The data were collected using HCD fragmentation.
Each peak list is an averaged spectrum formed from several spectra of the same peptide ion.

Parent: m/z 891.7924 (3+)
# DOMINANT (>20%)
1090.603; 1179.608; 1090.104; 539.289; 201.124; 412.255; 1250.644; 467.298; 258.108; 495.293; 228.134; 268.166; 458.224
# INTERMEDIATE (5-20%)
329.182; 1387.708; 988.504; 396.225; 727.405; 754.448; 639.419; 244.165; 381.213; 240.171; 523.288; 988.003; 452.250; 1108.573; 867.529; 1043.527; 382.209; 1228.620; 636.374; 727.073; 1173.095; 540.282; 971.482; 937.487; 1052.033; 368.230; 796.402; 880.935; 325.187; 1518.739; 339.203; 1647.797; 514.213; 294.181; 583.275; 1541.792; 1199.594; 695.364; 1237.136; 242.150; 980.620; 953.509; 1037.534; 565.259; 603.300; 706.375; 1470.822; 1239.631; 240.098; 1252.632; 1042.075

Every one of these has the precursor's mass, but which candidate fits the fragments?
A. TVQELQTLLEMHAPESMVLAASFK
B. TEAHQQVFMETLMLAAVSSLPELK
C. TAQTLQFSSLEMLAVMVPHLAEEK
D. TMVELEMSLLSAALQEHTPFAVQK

A
Matched b and y ions stand at 22 for A, 0 for B, 1 for C and 0 for D.

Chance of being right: 99%
Peak annotations: 1179.608 = y(11) | 201.124 = b(2) | 1250.644 = y(12) | 458.224 = b(4) | 329.182 = b(3) | 1387.708 = y(13) | 988.504 = y(18)^2+i | 381.213 = y(3) | 523.288 = y(5) | 988.003 = y(18)^2 | 452.250 = y(4) | 1108.573 = y(20)^2 | 1043.527 = y(19)-NH3^2 | 1228.620 = y(22)-NH3^2 | 636.374 = y(6) | 1173.095 = y(21)^2 | 937.487 = y(17)^2 | 1052.033 = y(19)^2 | 796.402 = b(14)^2 | 880.935 = y(16)^2 | 1518.739 = y(14) | 1647.797 = y(15) | 294.181 = y(2) | 1237.136 = y(22)^2 | 953.509 = y(9)